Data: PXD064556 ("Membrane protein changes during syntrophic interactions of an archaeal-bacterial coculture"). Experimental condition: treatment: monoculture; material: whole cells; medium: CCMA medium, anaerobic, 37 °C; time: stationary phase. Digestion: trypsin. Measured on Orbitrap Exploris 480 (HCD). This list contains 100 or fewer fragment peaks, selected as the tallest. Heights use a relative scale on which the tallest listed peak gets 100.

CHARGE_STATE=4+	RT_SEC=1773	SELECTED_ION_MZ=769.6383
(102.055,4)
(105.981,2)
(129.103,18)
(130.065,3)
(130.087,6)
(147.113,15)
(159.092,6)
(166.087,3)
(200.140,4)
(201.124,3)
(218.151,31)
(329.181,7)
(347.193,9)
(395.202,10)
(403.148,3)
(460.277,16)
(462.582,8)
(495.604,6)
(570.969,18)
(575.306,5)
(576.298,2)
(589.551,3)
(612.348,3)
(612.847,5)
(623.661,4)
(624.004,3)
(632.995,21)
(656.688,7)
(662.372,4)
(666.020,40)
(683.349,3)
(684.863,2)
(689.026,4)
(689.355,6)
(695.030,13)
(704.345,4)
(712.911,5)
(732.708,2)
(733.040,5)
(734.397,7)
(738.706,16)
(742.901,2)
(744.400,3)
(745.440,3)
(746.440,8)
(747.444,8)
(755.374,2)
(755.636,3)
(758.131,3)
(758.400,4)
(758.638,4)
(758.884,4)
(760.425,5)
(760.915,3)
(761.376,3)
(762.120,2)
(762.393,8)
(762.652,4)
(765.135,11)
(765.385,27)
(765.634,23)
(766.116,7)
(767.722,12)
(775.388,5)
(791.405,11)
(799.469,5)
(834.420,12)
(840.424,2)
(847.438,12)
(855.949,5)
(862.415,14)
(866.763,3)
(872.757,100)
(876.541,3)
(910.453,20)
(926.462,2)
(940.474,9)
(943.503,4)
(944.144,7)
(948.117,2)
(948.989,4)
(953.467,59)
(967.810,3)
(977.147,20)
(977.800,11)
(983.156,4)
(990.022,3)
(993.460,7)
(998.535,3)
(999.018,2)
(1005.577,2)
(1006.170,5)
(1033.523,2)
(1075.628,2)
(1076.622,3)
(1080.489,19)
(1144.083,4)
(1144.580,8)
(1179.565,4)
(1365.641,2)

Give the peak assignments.
y1 147.113 | y2 218.151 | y3 347.193 | y4 460.277 | y5 575.306 | y6 704.345 | y7 775.388 | y8 862.415 | y9 993.460 | y10 1080.489 | y11 1179.565 | y12 1365.641 | y20^2 1144.083 | b8^2 395.202 | b13^3 462.582 | b14^2 742.901 | b14^3 495.604 | b16^2 855.949 | b16^3 570.969 | b17^2 948.989 | b17^3 632.995 | b18^2 998.535 | b18^3 666.020 | b19^3 695.030 | b20^3 738.706 | b21^3 767.722 | b22^3 791.405 | b23^3 834.420 | b24^3 872.757 | b25^3 910.453 | b26^3 953.467 | b27^3 977.147 | y1-18 129.103 | y1-17 130.087 | y2-18 200.140 | y2-17 201.124 | y3-18 329.181 | b13-17^2 684.863 | b14-17^2 734.397 | b16-17^2 847.438 | b17-17^2 940.474 | b18-17^2 990.022 | b19-17^2 1033.523 | precursor-18^4 765.135 | precursor-17^4 765.385 | int SAED 403.148 | imm E 102.055 | imm W 159.092 | precursor-17^4 M+1 765.634 | y20^2 M+1 1144.580

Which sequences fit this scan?
RGSSGSTRPLRTEVPEWVSMSAEDIEAK (0.99)

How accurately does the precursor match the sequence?
Taking 769.6346 as the calculated m/z, the error equals +4.9 ppm.

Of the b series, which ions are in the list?
b8, b13, b14, b16, b17, b18, b19, b20, b21, b22, b23, b24, b25, b26 and b27.

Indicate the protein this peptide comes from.
Small ribosomal subunit protein uS15 (rps15, Q6LWX5, Methanococcus maripaludis), residues 9 to 36.